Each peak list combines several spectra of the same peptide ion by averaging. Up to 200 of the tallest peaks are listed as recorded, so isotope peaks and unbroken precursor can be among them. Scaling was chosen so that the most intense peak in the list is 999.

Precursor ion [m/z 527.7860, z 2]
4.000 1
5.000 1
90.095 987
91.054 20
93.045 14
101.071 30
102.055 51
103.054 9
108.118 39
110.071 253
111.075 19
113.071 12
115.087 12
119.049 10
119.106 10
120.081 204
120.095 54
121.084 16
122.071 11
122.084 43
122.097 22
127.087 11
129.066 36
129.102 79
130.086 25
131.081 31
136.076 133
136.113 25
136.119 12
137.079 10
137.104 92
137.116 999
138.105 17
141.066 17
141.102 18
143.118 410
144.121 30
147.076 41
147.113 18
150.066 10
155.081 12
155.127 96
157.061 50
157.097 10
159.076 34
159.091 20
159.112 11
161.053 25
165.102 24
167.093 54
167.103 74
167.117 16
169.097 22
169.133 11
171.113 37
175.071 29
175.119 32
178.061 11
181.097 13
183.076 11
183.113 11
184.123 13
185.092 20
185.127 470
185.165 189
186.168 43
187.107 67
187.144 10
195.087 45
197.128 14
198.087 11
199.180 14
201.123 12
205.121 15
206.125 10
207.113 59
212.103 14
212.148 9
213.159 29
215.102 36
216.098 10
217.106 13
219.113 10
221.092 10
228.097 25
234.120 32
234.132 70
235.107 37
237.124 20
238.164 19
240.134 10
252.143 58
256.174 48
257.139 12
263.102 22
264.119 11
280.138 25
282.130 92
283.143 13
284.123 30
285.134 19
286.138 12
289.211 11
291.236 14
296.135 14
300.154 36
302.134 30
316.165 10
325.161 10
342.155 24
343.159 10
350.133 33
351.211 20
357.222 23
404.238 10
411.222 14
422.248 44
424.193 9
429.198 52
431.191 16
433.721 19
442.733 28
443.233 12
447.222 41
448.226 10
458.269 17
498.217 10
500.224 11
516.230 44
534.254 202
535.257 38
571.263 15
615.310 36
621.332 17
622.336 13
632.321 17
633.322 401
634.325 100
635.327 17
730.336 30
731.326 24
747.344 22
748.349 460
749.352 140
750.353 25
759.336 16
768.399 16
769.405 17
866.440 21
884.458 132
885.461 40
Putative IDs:
- GIK[+8.0142]DVSFDR[+10.0083] | 99%
Modifications: a heavy SILAC label on K3 and a heavy SILAC label on R9 | Calculated monoisotopic mass: 1053.5574 Da | Bond coverage: 7 of 8
Explained peaks:
y1 185.127
y2 300.154
y3 447.222
y4 534.254
y5 633.322
y6 748.349
y7 884.458
y7++ 442.733
b2 171.113
b4 422.248
y1-H2O 167.117
y5-H2O 615.310
y6-H2O 730.336
y6-NH3 731.326
y7-H2O 866.440
b3-H2O 289.211
b4-H2O 404.238
a2 143.118
internal DVS-H2O 284.123
internal DVS 302.134
internal SFD 350.133
internal K[+8.0142]DV 351.211
F immonium 120.081
F immonium M+1 121.084
a2 M+1 144.121
y7++ M+1 443.233
y3 M+1 448.226
y4 M+1 535.257
y5 M+1 634.325
y5 M+2 635.327
y6 M+1 749.352
y6 M+2 750.353
y7 M+1 885.461

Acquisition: The sample material stems from Escherichia coli. Fragmentation technique: HCD.